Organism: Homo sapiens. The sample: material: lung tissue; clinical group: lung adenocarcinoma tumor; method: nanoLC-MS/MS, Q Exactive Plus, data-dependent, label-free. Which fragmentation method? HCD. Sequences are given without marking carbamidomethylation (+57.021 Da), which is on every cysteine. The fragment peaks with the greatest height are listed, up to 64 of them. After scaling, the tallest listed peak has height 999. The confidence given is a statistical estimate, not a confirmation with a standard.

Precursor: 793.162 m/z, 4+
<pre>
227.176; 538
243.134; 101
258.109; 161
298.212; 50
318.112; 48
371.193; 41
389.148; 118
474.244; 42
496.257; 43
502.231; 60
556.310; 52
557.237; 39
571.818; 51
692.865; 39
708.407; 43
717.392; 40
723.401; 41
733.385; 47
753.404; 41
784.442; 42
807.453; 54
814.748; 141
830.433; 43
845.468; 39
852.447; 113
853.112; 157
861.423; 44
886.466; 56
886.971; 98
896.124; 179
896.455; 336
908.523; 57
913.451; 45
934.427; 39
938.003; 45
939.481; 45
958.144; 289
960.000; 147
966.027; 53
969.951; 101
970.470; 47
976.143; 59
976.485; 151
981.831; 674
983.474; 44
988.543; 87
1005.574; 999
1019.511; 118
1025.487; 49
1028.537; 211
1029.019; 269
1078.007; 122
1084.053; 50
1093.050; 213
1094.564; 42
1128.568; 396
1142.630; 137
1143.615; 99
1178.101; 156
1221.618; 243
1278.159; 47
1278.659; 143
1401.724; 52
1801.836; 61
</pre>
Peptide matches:
* ILAGEMLSVAEHFLEQQMHPTVVISAYR (confidence 99%)
Formula: C142H225N37O41S2
Calculated monoisotopic mass: 3168.6100 Da
Bonds covered: 18 of 27
Species: Homo sapiens
Neutral mass: 3168.619 Da
Residues the ladder does not order: G4-E5, L14-Q16, Q17-M18, T21-V22, V23-I24, S25-R28
Matched peaks: 1005.574: y9+, 981.831: y26+++, 227.176: b2+, 1128.568: y19++, 896.455: y23+++ M+1, 958.144: y25+++, 1221.618: y21++, 1093.050: y18++, 1028.537: y17++, 896.124: y23+++, 258.109: int. EQ, 1178.101: y20++, 960.000: y16++, 814.748: y21+++, 1142.630: y10+, 1019.511: y27+++, 389.148: int. AGEM, 852.447: y22+++, 243.134: int. LE, 886.971: y15++ M+1, 988.543: y9-NH3+, 908.523: y8+, 886.466: y15++, 1401.724: y12+, 571.818: y10++, 298.212: b3+, 1084.053: y18-H2O++, 318.112: int. GEM, 1278.159: y22++, 708.407: y6+, 496.257: y4+, 371.193: int. LEQ, 692.865: y12-NH3++